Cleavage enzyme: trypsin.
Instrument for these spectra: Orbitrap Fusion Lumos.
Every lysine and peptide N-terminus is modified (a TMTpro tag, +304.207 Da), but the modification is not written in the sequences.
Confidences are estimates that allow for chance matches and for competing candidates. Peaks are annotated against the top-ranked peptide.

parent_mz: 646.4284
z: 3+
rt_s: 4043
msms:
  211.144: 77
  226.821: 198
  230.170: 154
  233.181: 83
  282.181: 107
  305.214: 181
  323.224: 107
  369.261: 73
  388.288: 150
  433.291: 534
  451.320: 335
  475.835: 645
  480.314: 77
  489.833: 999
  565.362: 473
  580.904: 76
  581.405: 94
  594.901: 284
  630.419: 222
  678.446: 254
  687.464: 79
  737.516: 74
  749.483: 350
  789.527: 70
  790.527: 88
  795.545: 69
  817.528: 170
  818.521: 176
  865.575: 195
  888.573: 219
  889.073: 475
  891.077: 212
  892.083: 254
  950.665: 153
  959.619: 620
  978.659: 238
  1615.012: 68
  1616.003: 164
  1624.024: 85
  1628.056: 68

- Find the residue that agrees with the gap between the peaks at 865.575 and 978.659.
  Observed 113.084, residue mass 113.084, matched to leucine or isoleucine (L/I).

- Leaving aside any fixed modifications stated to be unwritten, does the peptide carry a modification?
  No modifications to list.

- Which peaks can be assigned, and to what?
  451.320  y1
565.362  y2
678.446  y3
749.483  y4
959.619  y6
480.314  y6²⁺
737.516  b1
369.261  b1²⁺
865.575  b3
433.291  b3²⁺
978.659  b4
489.833  b4²⁺
594.901  b6²⁺
630.419  b7²⁺
950.665  a4
211.144  internal IP
282.181  internal PLA
305.214  cleaved tag

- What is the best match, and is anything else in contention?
  KAGIPLALNK [99%]

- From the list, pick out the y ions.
  y1, y2, y3, y4 and y6.